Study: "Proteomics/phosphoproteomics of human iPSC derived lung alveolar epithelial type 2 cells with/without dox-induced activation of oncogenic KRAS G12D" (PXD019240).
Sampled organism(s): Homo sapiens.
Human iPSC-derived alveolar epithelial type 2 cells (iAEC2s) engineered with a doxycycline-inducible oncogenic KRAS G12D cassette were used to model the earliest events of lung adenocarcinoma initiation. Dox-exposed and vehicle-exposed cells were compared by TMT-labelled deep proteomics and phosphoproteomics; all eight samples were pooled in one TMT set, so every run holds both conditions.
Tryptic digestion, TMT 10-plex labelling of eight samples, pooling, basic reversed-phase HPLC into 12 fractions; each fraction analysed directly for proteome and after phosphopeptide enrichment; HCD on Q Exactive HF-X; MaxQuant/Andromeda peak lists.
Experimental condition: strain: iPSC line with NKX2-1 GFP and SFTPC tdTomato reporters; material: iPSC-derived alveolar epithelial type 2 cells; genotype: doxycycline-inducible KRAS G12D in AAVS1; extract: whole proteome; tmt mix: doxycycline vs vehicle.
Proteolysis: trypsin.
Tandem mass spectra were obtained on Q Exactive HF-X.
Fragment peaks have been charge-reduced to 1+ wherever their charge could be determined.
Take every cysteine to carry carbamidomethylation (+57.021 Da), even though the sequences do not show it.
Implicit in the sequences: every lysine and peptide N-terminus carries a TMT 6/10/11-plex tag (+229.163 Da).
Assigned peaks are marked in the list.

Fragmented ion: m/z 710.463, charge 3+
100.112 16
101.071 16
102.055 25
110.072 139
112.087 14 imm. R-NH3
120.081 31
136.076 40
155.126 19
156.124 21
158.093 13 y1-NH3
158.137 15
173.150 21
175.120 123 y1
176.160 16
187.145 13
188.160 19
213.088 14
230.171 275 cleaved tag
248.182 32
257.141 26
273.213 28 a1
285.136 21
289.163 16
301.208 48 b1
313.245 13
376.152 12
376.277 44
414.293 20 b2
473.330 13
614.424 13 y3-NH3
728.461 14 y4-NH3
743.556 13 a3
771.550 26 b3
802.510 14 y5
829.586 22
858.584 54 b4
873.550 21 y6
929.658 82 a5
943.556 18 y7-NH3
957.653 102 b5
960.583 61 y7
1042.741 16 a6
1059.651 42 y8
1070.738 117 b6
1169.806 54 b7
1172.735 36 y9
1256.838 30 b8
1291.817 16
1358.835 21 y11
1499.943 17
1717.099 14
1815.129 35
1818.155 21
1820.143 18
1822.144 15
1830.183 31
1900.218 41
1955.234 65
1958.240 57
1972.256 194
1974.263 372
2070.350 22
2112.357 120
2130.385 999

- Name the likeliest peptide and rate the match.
  ALKSVLVSAGNVKR
Match probability: 0.99

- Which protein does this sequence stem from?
  Cytoplasmic dynein 1 heavy chain 1 (DYNC1H1, Q14204), residues 2092 to 2105.

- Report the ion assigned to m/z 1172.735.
  The peak at m/z 1172.735 is y9: the last 9 residues (LVSAGNVKR), charge 1+.